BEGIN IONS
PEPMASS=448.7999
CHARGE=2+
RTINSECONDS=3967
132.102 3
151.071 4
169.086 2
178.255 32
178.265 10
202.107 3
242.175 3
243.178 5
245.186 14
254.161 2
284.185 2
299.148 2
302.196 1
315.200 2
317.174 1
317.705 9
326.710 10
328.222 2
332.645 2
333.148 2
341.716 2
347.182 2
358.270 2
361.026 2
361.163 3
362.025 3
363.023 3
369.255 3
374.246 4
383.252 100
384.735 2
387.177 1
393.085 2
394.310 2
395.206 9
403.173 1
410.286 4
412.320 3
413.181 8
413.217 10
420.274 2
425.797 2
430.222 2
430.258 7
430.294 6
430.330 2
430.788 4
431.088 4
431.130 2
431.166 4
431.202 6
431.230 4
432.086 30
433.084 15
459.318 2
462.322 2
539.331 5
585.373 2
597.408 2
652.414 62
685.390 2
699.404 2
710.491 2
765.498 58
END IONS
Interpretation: RPALTLLL (confidence 55%); else APRTLLLL (confidence 40%)
More than one peptide fits the precursor and some of the fragments.
Neutral mass: 895.585 Da
Fragment assignments (top candidate):
132.10	y1
245.19	y2
254.16	b2
317.71	b6-H2O²⁺
326.71	b6²⁺
328.22	internal LTL
358.27	y3
374.25	b7-H2O²⁺
383.25	b7²⁺
420.27	b4-H2O
459.32	y4
539.33	b5
652.41	b6
765.50	b7

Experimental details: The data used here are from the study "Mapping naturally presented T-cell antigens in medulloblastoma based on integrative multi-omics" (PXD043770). Origin (species): Homo sapiens. Sample conditions: material: brain tumor tissue; clinical group: medulloblastoma; extract: HLA class I immunoprecipitation (W6/32). The workflow contained no protease digestion step. Instrument: Orbitrap Fusion Lumos, CID.